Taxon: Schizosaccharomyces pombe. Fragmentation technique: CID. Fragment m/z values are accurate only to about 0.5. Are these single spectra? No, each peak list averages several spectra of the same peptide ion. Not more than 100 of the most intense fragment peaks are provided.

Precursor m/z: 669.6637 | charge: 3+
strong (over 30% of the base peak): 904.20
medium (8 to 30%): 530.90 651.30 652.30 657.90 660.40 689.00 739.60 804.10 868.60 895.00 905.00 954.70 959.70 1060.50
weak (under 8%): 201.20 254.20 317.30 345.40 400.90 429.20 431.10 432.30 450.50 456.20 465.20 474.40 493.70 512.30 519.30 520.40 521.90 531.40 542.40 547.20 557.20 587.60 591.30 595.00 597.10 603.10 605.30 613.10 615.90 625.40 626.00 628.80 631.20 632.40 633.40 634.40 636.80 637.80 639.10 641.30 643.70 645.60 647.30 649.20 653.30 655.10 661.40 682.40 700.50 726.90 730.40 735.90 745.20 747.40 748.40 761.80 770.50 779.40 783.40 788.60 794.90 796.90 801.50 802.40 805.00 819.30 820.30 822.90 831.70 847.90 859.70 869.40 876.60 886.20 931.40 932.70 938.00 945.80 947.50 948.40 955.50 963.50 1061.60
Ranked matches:
- VTAEETSTKPSEDLSSPTK	0.99
Modified residues: none
Backbone bonds with an ion: 12 of 18
Protein: HMG box-containing protein C28F2.11 (SPBC28F2.11, Q9USU7)
Protein positions: 200-218
Taxon: Schizosaccharomyces pombe
Interpreted peaks: 201.20 is b2 | 432.30 is y4 | 519.30 is y5 | 520.40 is y5 iso1 | 530.90 is y10++ | 595.00 is y11++ | 632.40 is y6 | 633.40 is y6 iso1 | 689.00 is y13++ | 739.60 is y14++ | 747.40 is y7 | 748.40 is y7 iso1 | 804.10 is y15++ | 819.30 is b8 | 820.30 is b8 iso1 | 868.60 is y16++ | 895.00 is y17-H2O++ | 904.20 is y17++ | 947.50 is b9 | 948.40 is b9 iso1 | 954.70 is y18++ | 1060.50 is y10 | 1061.60 is y10 iso1